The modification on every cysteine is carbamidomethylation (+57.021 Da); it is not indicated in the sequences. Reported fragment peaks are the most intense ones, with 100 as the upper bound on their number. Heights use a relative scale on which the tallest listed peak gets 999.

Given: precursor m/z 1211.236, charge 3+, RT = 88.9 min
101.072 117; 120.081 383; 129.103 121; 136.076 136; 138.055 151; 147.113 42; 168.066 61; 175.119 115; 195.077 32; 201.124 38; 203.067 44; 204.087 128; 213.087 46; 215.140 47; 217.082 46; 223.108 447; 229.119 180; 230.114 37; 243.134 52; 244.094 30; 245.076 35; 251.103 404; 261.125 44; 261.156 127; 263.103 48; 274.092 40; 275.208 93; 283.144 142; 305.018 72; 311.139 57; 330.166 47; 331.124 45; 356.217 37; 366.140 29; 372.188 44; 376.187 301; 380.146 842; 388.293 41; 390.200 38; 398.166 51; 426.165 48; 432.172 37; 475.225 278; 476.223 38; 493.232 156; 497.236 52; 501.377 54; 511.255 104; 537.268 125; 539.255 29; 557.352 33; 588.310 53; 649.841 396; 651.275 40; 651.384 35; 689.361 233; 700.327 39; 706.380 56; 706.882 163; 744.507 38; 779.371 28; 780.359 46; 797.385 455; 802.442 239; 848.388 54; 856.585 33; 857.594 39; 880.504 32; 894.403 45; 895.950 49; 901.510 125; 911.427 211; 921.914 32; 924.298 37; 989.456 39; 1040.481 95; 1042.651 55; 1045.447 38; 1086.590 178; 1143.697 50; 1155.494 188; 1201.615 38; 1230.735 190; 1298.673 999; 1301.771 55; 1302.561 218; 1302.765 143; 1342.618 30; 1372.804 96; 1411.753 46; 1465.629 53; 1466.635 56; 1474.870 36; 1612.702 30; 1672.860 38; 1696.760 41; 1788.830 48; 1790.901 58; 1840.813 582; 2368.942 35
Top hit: DFEQ[Deamidated]EMATVASSSSLEKSYELPDGQVITIGNER
Est. probability: 0.80
Runners-up: DFEQEMATVASSSSLEKSYELPDGQVITIGNER via the M+1 peak, probability 0.10
The 1 Da shift has two readings: isotope or deamidation.
Organism: Homo sapiens; Observed mass: 3630.686 Da
Fragment annotation, taking the likeliest candidate:
175.119 y1
475.225 y4
588.310 y5
689.361 y6
802.442 y7
901.510 y8
1086.590 y10
1201.615 y11
1298.673 y12
649.841 y12^2+
1411.753 y13
706.380 y13^2+
1790.901 y16
895.950 y16^2+
263.103 b2
330.166 int(SLE)
380.146 int(SYE)
398.166 int(PDGQ)
493.232 int(SYEL)
497.236 int(PDGQV)
101.072 immonium Q
120.081 immonium F
136.076 immonium Y

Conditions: Source species: Homo sapiens. Sample details: material: bladder tissue; method: LC-MS/MS, Q Exactive HF. Method used for fragmentation: HCD.